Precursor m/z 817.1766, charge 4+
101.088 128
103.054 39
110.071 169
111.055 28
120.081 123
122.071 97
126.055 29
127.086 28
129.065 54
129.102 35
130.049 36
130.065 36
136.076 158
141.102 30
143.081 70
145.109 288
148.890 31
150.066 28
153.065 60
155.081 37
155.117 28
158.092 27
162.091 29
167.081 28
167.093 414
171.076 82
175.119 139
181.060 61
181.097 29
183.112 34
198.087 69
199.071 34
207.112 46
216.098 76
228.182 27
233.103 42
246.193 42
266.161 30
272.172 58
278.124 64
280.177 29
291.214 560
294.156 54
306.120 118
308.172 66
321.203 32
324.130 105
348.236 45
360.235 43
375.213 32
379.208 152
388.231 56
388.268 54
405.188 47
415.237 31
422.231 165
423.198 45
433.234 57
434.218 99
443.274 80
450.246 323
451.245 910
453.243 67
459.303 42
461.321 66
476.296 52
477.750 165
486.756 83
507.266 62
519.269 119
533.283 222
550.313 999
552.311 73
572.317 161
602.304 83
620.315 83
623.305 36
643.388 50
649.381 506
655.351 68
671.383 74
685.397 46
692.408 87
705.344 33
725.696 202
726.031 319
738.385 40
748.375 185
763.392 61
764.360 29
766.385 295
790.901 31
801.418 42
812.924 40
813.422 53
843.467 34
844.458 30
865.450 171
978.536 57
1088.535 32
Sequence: [+144.1021]-YAATSQVLLPSK[+144.1021]DVMQGTDEH[+57.0215]VVC[+57.0215]K[+144.1021] (0.90)
PTMs: an iTRAQ 4-plex tag on the N-terminus, an iTRAQ 4-plex tag on K12, carbamidomethylation on H21, carbamidomethylation on C24 and an iTRAQ 4-plex tag on K25; Chemical formula: C133[13C]9H233N36[15N]3O44S2; Precursor mass error: -2.3 ppm; Matched intensity: 69%; Bonds covered: 14 of 24; Order not fixed by the main ion series: T4-Q6, P10-Q16, G17-D19
Ions assigned: 291.214 y1, 451.245 y2, 550.313 y3, 649.381 y4, 843.467 y5, 422.231 y5++, 486.756 y6++, 623.305 y9++, 725.696 y16+++, 763.392 y17+++, 308.172 b1, 379.208 b2, 450.246 b3, 766.385 b6, 865.450 b7, 978.536 b8, 433.234 y2-H2O, 434.218 y2-NH3, 477.750 y6-H2O++, 533.283 b4-H2O, 620.315 b5-H2O, 748.375 b6-H2O, 280.177 a1, 738.385 a6, 812.924 parent-NH3++++, 143.081 AA internal, 198.087 SQ-H2O internal, 216.098 SQ internal, 266.161 H[+57.0215]V-CO internal, 294.156 H[+57.0215]V internal, 306.120 EH[+57.0215]-H2O internal, 324.130 EH[+57.0215] internal, 360.235 SK[+144.1021] internal, 388.231 K[+144.1021]D internal, 405.188 EH[+57.0215]V-H2O internal, 423.198 EH[+57.0215]V internal, 572.317 PSK[+144.1021]D internal, 671.383 PSK[+144.1021]DV internal, 110.071 H immonium, 136.076 Y immonium, 145.109 tag ion, 726.031 y16+++ iso1

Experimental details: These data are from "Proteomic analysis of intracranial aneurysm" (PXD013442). The sample material stems from Homo sapiens. Sample conditions: material: brain vessel tissue; groups in itraq mix: control and three intracranial aneurysm subgroups (pooled). The digesting enzyme was trypsin. Fragmentation by HCD; spectra measured on LTQ Orbitrap.